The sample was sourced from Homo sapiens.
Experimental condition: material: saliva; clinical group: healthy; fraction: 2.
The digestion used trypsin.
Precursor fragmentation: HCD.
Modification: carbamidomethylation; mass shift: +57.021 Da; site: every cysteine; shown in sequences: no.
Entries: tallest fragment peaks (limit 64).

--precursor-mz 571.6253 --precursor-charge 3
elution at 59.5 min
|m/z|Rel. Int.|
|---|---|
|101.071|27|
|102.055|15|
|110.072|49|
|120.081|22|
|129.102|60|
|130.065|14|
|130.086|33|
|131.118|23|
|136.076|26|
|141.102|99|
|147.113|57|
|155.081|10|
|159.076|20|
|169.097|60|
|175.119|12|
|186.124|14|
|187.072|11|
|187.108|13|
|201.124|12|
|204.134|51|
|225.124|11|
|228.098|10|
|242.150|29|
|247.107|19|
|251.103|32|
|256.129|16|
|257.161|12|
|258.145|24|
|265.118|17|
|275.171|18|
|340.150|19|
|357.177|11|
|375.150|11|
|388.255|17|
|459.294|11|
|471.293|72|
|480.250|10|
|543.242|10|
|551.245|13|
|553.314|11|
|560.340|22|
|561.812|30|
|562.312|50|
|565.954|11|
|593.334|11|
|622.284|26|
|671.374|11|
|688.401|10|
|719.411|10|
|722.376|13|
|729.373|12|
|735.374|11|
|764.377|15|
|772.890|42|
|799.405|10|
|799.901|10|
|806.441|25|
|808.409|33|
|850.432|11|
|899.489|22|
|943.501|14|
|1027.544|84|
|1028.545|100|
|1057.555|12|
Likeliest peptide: PASSAEINHSFTPGLGK
Confidence in the match: near certain, 99%
Modifications: none | Molecular formula: C75H117N21O25 | Intensity explained: 51% | Cleavages seen: 10 of 16 | Protein match: Uncharacterized protein KIAA1671 (KIAA1671, Q9BY89) | Residues: 1262-1278 | Protein's organism: Homo sapiens | Residues whose order the peaks leave open: S4-E6, I7-N8, F11-T12, P13-L15
Fragment matches: {"102.055": "immonium E", "110.072": "immonium H", "120.081": "immonium F", "129.102": "y1-H2O", "130.086": "y1-NH3", "141.102": "a2", "147.113": "y1", "155.081": "internal PG", "159.076": "internal AS", "169.097": "b2", "186.124": "y2-H2O", "187.108": "y2-NH3", "204.134": "y2", "256.129": "b3", "357.177": "internal EIN", "375.150": "internal SSAE", "471.293": "y5", "543.242": "b6", "565.954": "prec-NH3+++", "719.411": "y7", "729.373": "y14++", "764.377": "y15-NH3++", "772.890": "y15++", "799.405": "y16-H2O++", "799.901": "y16-NH3++", "806.441": "y8", "808.409": "y16++", "943.501": "y9"}